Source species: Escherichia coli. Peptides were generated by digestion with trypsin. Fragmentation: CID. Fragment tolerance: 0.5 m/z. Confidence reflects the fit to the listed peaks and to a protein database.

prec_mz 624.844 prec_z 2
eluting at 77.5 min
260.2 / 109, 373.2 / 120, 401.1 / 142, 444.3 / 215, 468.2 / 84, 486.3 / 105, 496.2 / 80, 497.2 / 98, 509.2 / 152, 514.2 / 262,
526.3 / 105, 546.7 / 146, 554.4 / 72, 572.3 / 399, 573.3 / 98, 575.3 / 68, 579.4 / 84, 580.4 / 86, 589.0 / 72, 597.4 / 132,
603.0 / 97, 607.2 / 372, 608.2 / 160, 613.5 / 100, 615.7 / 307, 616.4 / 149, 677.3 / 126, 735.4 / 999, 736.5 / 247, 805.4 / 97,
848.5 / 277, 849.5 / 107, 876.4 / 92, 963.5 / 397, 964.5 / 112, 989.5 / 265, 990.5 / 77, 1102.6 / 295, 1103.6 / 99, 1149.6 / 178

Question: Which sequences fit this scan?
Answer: VGEDLYQALIK
Match confidence: 0.99

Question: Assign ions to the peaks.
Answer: 260.2 y2, 373.2 y3, 401.1 b4, 444.3 y4, 496.2 b5-18, 514.2 b5, 546.7 y9^2+, 554.4 y5-18, 572.3 y5, 573.3 y5 isotope, 575.3 y10^2+, 615.7 precursor-18^2+, 677.3 b6, 735.4 y6, 736.5 y6 isotope, 805.4 b7, 848.5 y7, 849.5 y7 isotope, 876.4 b8, 963.5 y8, 964.5 y8 isotope, 989.5 b9, 990.5 b9 isotope, 1102.6 b10, 1103.6 b10 isotope, 1149.6 y10

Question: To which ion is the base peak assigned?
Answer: For m/z 735.4, the assignment is y6: the last 6 residues (YQALIK), charge 1+.